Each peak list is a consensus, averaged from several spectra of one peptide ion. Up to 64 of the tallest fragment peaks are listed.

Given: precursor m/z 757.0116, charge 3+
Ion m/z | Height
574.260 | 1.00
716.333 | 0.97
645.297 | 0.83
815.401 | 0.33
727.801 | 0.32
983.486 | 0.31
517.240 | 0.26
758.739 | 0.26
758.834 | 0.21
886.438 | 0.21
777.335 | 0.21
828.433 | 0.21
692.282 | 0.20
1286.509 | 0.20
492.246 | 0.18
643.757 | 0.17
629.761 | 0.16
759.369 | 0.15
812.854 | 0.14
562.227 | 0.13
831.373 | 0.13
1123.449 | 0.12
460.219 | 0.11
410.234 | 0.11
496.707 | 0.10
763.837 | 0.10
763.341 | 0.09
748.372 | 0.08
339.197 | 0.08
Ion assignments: 460.22 y6, 517.24 y7, 574.26 y8, 645.30 y9, 716.33 y10, 815.40 y11, 886.44 y12, 983.49 y13, 492.25 y13++, 496.71 b9++, 1123.45 b10, 562.23 b10++, 1286.51 b11, 643.76 b11++, 692.28 b12++, 727.80 b13++, 777.34 b14++, 812.85 b15++, 339.20 int. PAVA, 410.23 int. PAVAA
Call: APDAAWQHDMYPAVAAGGGGGGGR
Probability: 0.90
Elemental formula: C97H141N31O31S
Backbone bonds with an ion: 10 of 23
Stretches of unproven order: A1-D9, G19-R24

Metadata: The sample under study is from Zea mays. Fragmentation | CID.